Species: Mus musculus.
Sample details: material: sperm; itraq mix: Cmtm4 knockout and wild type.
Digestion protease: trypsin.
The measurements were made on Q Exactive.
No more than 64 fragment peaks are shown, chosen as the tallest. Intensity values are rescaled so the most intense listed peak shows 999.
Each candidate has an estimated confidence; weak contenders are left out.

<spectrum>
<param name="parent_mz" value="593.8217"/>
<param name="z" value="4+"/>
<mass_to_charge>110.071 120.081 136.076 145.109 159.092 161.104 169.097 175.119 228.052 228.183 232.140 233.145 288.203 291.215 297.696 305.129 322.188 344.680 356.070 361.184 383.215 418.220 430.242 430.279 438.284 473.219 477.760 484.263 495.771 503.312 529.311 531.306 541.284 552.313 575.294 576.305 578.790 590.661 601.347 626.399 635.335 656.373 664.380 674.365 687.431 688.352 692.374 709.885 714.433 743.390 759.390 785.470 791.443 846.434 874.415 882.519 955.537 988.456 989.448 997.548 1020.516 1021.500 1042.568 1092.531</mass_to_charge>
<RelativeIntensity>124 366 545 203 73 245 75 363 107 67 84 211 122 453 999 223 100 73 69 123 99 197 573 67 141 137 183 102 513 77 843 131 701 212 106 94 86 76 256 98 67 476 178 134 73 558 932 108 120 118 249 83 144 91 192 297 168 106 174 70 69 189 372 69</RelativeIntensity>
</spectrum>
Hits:
  [+144.1021]-TDLEK[+144.1021]DIISDTSGDFRK[+144.1021]	0.99
PTMs: an iTRAQ 4-plex tag on the N-terminus, an iTRAQ 4-plex tag on K5 and an iTRAQ 4-plex tag on K17; Monoisotopic mass: 2371.2596 Da; Share of listed intensity explained: 24%; Measured neutral mass: 2371.258 Da
Peak annotations: 291.215 [y(1)]; 297.696 [y(3) 2+]; 477.760 [y(7) 2+]; 578.790 [y(9) 2+]; 635.335 [y(10) 2+]; 590.661 [y(13) 3+]; 361.184 [b(2)]; 495.771 [b(6) 2+]; 552.313 [b(7) 2+]; 709.885 [b(10) 2+]; 997.548 [y(15)-H2O 2+]; 120.081 [imm F]; 145.109 [tag ion]